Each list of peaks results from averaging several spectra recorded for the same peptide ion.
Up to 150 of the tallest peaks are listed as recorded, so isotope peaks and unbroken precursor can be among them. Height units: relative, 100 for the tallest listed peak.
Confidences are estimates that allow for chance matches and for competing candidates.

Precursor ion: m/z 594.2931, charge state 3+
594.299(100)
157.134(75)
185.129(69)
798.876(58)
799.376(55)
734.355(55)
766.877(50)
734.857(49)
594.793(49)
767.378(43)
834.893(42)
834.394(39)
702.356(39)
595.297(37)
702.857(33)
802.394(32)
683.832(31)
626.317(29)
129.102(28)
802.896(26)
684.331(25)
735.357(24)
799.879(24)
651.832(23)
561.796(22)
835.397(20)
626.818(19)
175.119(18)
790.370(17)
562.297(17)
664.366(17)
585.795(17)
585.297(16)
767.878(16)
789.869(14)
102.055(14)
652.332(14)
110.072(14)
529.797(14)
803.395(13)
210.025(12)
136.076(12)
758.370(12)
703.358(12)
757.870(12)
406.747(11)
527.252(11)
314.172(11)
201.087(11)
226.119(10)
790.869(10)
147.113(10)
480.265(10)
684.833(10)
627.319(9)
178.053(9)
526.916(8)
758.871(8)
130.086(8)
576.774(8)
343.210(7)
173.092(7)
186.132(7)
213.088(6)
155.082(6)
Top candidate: LAETDEYM[+15.9949]AGGKRPAR, probability 99%
Mods: oxidation on M8
Chemical formula: C74H121N23O26S
Calculated mass: 1779.8574 Da
Share of listed intensity explained: 81%
Identified fragments: {"102.055": "E immonium", "136.076": "Y immonium", "157.134": "a2", "173.092": "AE-CO internal", "175.119": "y1", "185.129": "b2", "186.132": "b2 iso1", "201.087": "AE internal", "314.172": "b3", "343.210": "y3", "406.747": "y8++", "480.265": "y9++", "529.797": "y10-CH4SO++", "561.796": "y10++", "562.297": "y10++ iso1", "594.299": "precursor+++", "626.317": "y11++", "626.818": "y11++ iso1", "627.319": "y11++ iso2", "651.832": "y12-CH4SO++", "652.332": "y12-CH4SO++ iso1", "683.832": "y12++", "684.331": "y12++ iso1", "684.833": "y12++ iso2", "702.356": "y13-CH4SO++", "702.857": "y13-CH4SO++ iso1", "703.358": "y13-CH4SO++ iso2", "734.355": "y13++", "734.857": "y13++ iso1", "735.357": "y13++ iso2", "766.877": "y14-CH4SO++", "767.378": "y14-CH4SO++ iso1", "767.878": "y14-CH4SO++ iso2", "789.869": "y14-H2O++", "790.370": "y14-NH3++", "790.869": "y14-NH3++ iso1", "798.876": "y14++", "799.376": "y14++ iso1", "799.879": "y14++ iso2", "802.394": "y15-CH4SO++", "802.896": "y15-CH4SO++ iso1", "803.395": "y15-CH4SO++ iso2", "834.394": "y15++", "834.893": "y15++ iso1", "835.397": "y15++ iso2"}

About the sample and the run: Sample species: Escherichia coli. Note that fragmentation was by HCD.